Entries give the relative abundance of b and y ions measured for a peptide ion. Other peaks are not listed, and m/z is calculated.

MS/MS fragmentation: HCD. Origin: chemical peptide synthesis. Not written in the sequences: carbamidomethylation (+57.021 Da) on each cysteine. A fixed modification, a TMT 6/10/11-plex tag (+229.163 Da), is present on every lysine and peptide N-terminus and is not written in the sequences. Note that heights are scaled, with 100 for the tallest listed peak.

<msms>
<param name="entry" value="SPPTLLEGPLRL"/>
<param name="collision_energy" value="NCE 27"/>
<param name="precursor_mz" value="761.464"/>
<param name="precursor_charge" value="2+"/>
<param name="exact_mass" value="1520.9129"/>
<masses>1205.725 1024.588 967.566 838.524 797.488 725.440 695.916 684.404 612.355 603.366 555.361 554.840 498.340 317.202 288.203</masses>
<heights>44 4 34 8 3 6 25 2 3 90 52 1 2 100 2</heights>
<annotation>"y11" "b8" "b7" "b6" "y7" "b5" "b11^2" "y6" "b4" "y11^2" "y5" "y10^2" "y4" "b1" "y2"</annotation>
</msms>

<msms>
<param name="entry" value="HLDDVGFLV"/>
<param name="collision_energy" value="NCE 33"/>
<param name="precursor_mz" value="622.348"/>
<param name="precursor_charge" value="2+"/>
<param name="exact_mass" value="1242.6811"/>
<masses>1126.609 1013.525 866.457 809.435 710.367 595.340 563.808 507.266 480.313 433.732 405.221 367.229 355.687 231.170 118.086</masses>
<heights>2 43 69 10 18 6 1 10 3 100 12 5 18 26 2</heights>
<annotation>"b8" "b7" "b6" "b5" "b4" "b3" "b8^2" "b7^2" "b2" "b6^2" "b5^2" "b1" "b4^2" "y2" "y1"</annotation>
</msms>

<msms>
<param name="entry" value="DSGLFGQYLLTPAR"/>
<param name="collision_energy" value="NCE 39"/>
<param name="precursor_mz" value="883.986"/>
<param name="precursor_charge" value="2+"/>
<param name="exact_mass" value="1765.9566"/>
<masses>1592.852 1424.762 1422.774 1335.742 1323.715 1278.720 1210.631 1165.636 1097.547 1018.568 961.547 934.483 833.488 806.425 749.403 670.425 602.335 557.341 489.251 444.257 432.229 345.197 343.209 246.156 175.119</masses>
<heights>7 7 64 18 18 11 36 43 64 36 7 100 18 32 54 21 93 21 61 32 29 100 68 4 71</heights>
<annotation>"b13" "b11" "y13" "y12" "b10" "y11" "b9" "y10" "b8" "y9" "y8" "b7" "y7" "b6" "b5" "y6" "b4" "y5" "b3" "y4" "b2" "b1" "y3" "y2" "y1"</annotation>
</msms>